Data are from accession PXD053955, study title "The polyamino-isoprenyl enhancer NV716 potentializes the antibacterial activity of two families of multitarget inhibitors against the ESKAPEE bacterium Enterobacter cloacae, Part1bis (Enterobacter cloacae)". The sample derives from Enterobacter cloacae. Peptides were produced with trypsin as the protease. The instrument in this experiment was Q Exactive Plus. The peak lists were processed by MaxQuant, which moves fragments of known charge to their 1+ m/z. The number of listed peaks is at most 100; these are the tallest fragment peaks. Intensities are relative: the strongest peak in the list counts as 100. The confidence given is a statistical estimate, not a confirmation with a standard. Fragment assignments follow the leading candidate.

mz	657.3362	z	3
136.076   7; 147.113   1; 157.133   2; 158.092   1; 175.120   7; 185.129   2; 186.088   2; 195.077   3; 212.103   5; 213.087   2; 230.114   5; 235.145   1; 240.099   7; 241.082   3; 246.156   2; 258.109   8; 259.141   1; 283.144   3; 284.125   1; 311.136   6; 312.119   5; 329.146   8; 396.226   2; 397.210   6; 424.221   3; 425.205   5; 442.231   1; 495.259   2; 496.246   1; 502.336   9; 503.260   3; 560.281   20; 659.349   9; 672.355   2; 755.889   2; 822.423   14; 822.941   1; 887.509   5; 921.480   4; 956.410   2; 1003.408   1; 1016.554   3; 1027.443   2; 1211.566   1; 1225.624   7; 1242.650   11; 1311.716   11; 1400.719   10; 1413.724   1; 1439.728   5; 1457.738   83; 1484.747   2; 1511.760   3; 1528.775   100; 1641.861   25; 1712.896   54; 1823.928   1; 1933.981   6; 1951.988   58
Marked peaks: 157.133 is int(AL-CO) | 158.092 is y1-NH3 | 175.120 is y1 | 185.129 is int(AL) | 186.088 is int(AGG) | 230.114 is a2 | 240.099 is b2-H2O | 241.082 is b2-NH3 | 258.109 is b2 | 259.141 is y2-NH3 | 311.136 is b3-H2O | 312.119 is b3-NH3 | 329.146 is b3 | 424.221 is b4-H2O | 425.205 is b4-NH3 | 442.231 is b4 | 495.259 is b5-H2O | 496.246 is b5-NH3 | 502.336 is y4 | 672.355 is y11++ | 755.889 is y14-H2O++ | 887.509 is y7 | 921.480 is y17++ | 1016.554 is y8 | 1225.624 is y10-NH3 | 1242.650 is y10 | 1400.719 is y12 | 1439.728 is y13-H2O | 1457.738 is y13 | 1511.760 is y14-NH3 | 1528.775 is y14 | 1641.861 is y15 | 1712.896 is y16 | 1823.928 is y17-H2O
Peptide call: QEALAGGTPEENRDILTR - firm, 99%
Modified residues: none; Calculated monoisotopic mass: 1968.9865 Da; Share of listed intensity explained: 71%; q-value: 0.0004; Source protein: Anthranilate phosphoribosyltransferase (trpD, A0A3R8Z0A7); Position in protein: 457-474; Taxon: Enterobacter cloacae; Observed mass: 1968.987 Da